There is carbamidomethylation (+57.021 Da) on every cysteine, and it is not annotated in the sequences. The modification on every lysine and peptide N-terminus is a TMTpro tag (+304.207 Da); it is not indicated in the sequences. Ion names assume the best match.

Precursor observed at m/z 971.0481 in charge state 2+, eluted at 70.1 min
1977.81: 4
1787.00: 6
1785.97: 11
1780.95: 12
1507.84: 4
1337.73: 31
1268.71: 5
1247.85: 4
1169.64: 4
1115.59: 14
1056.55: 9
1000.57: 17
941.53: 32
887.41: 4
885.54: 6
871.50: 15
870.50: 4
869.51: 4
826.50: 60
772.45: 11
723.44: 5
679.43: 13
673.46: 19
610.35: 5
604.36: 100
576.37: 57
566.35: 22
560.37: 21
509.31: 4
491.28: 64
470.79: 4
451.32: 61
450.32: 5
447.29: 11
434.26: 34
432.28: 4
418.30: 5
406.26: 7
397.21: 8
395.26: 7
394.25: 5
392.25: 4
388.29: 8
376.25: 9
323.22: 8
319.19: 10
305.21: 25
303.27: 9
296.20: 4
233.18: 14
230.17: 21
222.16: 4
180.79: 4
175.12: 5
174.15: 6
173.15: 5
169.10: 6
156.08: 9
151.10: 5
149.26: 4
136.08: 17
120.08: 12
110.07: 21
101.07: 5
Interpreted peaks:
| m/z | ion |
|---|---|
| 120.08 | F immonium |
| 169.10 | int PA |
| 305.21 | tag ion |
| 397.21 | int PALD |
| 406.26 | a1 |
| 434.26 | b1 |
| 451.32 | y1 |
| 491.28 | b2 |
| 566.35 | y2 |
| 576.37 | a3 |
| 604.36 | b3 |
| 679.43 | y3 |
| 772.45 | b5 |
| 826.50 | y4 |
| 885.54 | b6 |
| 941.53 | y5 |
| 1000.57 | b7 |
| 1056.55 | y6 |
| 1115.59 | b8 |
| 1169.64 | y7 |
| 1337.73 | y9 |
| 1507.84 | y11 |
Call: EGIPALDN[Deamidated]FLDK (99%)
Mods: deamidation on N8; Elemental formula: C76[13C]14H143N15[15N]4O27; Cleavages seen: 10 of 11; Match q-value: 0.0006; Protein: Elongation factor 2 (EEF2, P13639); Protein positions: 846-857; Observed mass: 1940.082 Da

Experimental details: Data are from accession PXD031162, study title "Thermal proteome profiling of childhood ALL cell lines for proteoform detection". The biological material was derived from Homo sapiens. Proteins were subjected to digestion with trypsin. How were the spectra acquired? On Q Exactive HF, using HCD.